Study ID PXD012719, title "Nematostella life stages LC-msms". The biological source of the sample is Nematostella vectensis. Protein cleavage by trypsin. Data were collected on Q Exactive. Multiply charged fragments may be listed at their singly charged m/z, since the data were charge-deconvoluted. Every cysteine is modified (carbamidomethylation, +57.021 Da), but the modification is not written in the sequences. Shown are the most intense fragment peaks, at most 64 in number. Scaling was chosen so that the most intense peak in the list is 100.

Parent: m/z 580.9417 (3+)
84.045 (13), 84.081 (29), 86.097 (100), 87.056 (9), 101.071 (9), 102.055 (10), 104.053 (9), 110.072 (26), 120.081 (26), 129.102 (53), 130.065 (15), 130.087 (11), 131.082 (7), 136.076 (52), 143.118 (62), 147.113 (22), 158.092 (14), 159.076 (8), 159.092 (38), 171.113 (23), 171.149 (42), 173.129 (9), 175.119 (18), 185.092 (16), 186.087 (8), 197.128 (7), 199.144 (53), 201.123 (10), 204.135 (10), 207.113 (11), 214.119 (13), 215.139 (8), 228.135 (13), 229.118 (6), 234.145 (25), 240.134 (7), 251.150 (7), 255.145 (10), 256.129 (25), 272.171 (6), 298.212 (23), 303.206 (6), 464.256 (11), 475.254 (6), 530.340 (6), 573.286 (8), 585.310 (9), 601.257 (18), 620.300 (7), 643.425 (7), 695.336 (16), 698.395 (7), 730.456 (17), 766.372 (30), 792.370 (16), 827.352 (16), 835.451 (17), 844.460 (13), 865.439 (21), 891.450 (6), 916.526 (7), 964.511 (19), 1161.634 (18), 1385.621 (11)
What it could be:
* AVNAYEDVEKCIDSK: strong
Mods: only the fixed ones
Theoretical neutral mass: 1739.8036 Da
Precursor mass error: -0.2 ppm
Matched intensity: 36%
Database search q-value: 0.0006
Protein match: Large ribosomal subunit protein uL4 C-terminal domain-containing protein (NEMVEDRAFT_v1g237610, A7SZ61)
Protein's organism: Nematostella vectensis
Ions assigned: 147.113 y1 +K, 234.145 y2 +S, 1385.621 y11, 171.113 b2 +AV, 129.102 y1-18, 130.087 y1-17, 143.118 a2, 84.045 imm. E-18, 84.081 imm. K-17, 86.097 imm. L/I, 87.056 imm. N, 102.055 imm. E, 136.076 imm. Y